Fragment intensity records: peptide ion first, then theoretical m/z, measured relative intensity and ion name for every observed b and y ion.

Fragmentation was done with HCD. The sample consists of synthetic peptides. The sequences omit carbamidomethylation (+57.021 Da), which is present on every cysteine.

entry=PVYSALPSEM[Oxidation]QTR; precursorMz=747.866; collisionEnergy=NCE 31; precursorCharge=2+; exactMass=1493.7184
{175.119, 8} (y1)
{197.128, 46} (b2)
{360.192, 16} (b3)
{432.698, 6} (y7^2)
{447.224, 12} (b4)
{518.261, 23} (b5)
{551.261, 4} (y4)
{631.345, 12} (b6)
{767.335, 6} (y6)
{864.388, 100} (y7)
{977.472, 22} (y8)
{1135.541, 17} (y10)
{1298.604, 29} (y11)
{1397.673, 3} (y12)

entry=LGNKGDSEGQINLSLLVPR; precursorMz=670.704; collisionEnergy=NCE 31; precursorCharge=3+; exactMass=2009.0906
{175.119, 7} (y1)
{272.172, 34} (y2)
{285.156, 4} (b3)
{371.240, 27} (y3)
{401.190, 3} (b8^2)
{413.251, 3} (b4)
{429.701, 5} (b9^2)
{484.324, 47} (y4)
{493.731, 22} (b10^2)
{512.829, 2} (y9^2)
{550.273, 6} (b11^2)
{585.299, 10} (b6)
{597.408, 36} (y5)
{607.294, 11} (b12^2)
{663.836, 13} (b13^2)
{672.331, 6} (b7)
{684.440, 100} (y6)
{707.352, 3} (b14^2)
{797.524, 34} (y7)
{801.374, 15} (b8)
{858.395, 10} (b9)
{911.567, 64} (y8)
{986.454, 50} (b10)
{1024.651, 14} (y9)
{1099.538, 10} (b11)
{1213.581, 7} (b12)
{1326.665, 2} (b13)

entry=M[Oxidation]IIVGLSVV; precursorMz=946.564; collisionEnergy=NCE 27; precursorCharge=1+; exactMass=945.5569
{217.155, 2} (y2)
{261.127, 39} (b2)
{304.187, 2} (y3)
{374.211, 100} (b3)
{417.271, 1} (y4)
{473.279, 67} (b4)
{474.292, 6} (y5)
{530.301, 69} (b5)
{573.361, 39} (y6)
{643.385, 88} (b6)
{686.445, 15} (y7)
{730.417, 46} (b7)
{829.485, 22} (b8)

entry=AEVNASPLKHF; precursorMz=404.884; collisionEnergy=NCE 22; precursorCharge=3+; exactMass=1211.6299
{166.086, 28} (y1)
{201.087, 33} (b2)
{300.155, 2} (b3)
{303.145, 4} (y2)
{321.192, 4} (y5^2)
{364.708, 2} (y6^2)
{400.227, 4} (y7^2)
{431.240, 1} (y3)
{457.248, 31} (y8^2)
{506.782, 100} (y9^2)
{571.304, 23} (y10^2)
{641.377, 19} (y5)
{728.409, 7} (y6)
{799.446, 8} (y7)
{913.489, 3} (y8)

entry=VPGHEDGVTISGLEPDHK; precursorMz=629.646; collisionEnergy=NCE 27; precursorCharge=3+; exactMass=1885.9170
{147.113, 6} (y1)
{197.128, 6} (b2)
{248.629, 2} (y4^2)
{284.172, 20} (y2)
{346.654, 2} (b7^2)
{369.693, 4} (y6^2)
{391.209, 2} (b4)
{396.188, 4} (b8^2)
{398.203, 13} (y7^2)
{441.719, 36} (y8^2)
{446.712, 18} (b9^2)
{496.251, 46} (y4)
{498.261, 16} (y9^2)
{503.254, 11} (b10^2)
{520.251, 2} (b5)
{546.770, 14} (b11^2)
{548.785, 9} (y10^2)
{575.280, 8} (b12^2)
{625.294, 24} (y5)
{626.830, 3} (y12^2)
{631.822, 3} (b13^2)
{635.278, 2} (b6)
{692.300, 12} (b7)
{696.344, 10} (b14^2)
{738.378, 14} (y6)
{748.865, 2} (y14^2)
{791.368, 30} (b8)
{795.400, 58} (y7)
{817.394, 2} (y15^2)
{845.905, 11} (y16^2)
{870.913, 4} (b17^2)
{882.432, 100} (y8)
{892.416, 48} (b9)
{894.432, 11} (y17^2)
{995.516, 10} (y9)
{1005.500, 16} (b10)
{1092.532, 5} (b11)
{1096.563, 4} (y10)
{1149.553, 9} (b12)

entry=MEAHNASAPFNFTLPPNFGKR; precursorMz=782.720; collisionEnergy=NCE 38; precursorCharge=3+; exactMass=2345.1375
{175.119, 28} (y1)
{359.703, 9} (y6^2)
{408.230, 23} (y7^2)
{455.198, 4} (b9^2)
{469.186, 11} (b4)
{507.304, 5} (y4)
{583.229, 10} (b5)
{621.347, 7} (y5)
{654.266, 13} (b6)
{718.399, 26} (y6)
{741.298, 8} (b7)
{812.336, 30} (b8)
{815.452, 100} (y7)
{928.536, 13} (y8)
{1029.584, 15} (y9)
{1056.457, 5} (b10)
{1170.500, 4} (b11)
{1176.652, 4} (y10)
{1290.695, 5} (y11)